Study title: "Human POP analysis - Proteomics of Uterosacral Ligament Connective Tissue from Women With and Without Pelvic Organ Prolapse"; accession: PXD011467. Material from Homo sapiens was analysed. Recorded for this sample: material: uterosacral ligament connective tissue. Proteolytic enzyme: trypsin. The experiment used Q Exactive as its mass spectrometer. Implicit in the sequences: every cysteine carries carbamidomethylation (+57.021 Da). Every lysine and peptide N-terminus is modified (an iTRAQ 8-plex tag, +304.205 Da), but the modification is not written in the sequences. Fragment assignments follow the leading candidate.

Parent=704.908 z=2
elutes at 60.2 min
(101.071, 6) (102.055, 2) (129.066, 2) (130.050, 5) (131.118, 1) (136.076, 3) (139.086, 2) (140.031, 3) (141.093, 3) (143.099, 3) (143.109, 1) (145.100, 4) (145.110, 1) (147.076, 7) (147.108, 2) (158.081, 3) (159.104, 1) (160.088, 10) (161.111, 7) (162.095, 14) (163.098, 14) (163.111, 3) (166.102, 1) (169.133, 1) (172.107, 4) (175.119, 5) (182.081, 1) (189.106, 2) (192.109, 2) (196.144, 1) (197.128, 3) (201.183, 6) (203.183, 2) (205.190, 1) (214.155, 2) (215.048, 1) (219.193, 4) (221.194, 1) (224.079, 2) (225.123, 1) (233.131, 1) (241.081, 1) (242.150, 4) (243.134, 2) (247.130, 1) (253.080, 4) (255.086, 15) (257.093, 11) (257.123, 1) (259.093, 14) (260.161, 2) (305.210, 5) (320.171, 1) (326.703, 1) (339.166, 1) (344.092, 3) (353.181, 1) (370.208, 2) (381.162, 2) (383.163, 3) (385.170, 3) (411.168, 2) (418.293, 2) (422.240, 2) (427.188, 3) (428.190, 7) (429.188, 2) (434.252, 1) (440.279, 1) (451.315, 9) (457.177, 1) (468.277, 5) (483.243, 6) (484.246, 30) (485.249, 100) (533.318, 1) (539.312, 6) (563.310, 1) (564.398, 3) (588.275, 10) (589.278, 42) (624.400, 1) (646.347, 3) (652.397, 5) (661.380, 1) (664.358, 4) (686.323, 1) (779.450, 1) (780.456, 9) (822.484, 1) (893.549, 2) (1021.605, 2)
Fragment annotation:
147.076,y1
260.161,y2
468.277,b1
539.312,b2
652.397,b3
780.456,b4
893.549,b5
1021.605,b6
129.066,y1-H2O
130.050,y1-NH3
242.150,y2-H2O
243.134,y2-NH3
370.208,y3-H2O
440.279,a1
624.400,a3
101.071,immonium Q
136.076,immonium Y
Top hit: YALQLQQIQ [90%]
Modified residues: only the fixed ones | Chemical formula: C57[13C]7H105N16[15N]O18 | Intensity explained: 13% | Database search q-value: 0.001 | Protein match: Keratin, type I cytoskeletal 13 (KRT13, P13646) | Neutral mass: 1407.801 Da | Peptide ends: one end was not made by the enzyme